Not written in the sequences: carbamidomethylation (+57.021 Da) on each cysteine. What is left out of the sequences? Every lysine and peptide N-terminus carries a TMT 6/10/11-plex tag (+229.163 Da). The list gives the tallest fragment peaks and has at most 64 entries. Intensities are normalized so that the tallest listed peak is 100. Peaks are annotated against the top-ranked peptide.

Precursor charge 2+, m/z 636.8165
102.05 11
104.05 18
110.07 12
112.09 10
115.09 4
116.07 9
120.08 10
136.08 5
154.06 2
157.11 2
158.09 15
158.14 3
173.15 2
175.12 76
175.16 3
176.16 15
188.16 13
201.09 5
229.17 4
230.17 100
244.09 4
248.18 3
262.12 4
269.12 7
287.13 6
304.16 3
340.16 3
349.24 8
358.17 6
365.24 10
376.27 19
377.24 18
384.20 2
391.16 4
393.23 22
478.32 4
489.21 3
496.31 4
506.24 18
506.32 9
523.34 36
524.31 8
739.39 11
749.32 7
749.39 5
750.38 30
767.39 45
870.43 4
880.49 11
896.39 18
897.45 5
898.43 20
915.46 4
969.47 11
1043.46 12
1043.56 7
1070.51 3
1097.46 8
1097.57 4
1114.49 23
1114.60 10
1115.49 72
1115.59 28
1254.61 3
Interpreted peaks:
102.05  imm E
104.05  imm M
112.09  imm R-17
120.08  imm F
157.11  y1-18
158.09  y1-17
175.12  y1
230.17  intact tag
287.13  y2-17
304.16  y2
349.24  a1
358.17  y3-17
377.24  b1
391.16  internal FNE
489.21  y4-17
496.31  a2
506.24  y4
524.31  b2
739.39  a4
749.32  y6
767.39  b4
870.43  a5
896.39  y7
898.43  b5
969.47  b6
Leading candidate: FFNEMAER (very strong, 99%)
Chemical formula: C54[13C]4H86N13[15N]O16S
Calculated monoisotopic mass: 1271.6171 Da
Cleavages seen: 6 of 7
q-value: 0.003
Species: Nematostella vectensis
Observed mass: 1271.618 Da

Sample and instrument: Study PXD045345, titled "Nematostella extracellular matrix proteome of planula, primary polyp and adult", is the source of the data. In terms of species, the sample is from Nematostella vectensis. Recorded for this sample: material: decellularized mesoglea (extracellular matrix). The proteins underwent trypsin digestion. The mass spectrometer was Q Exactive.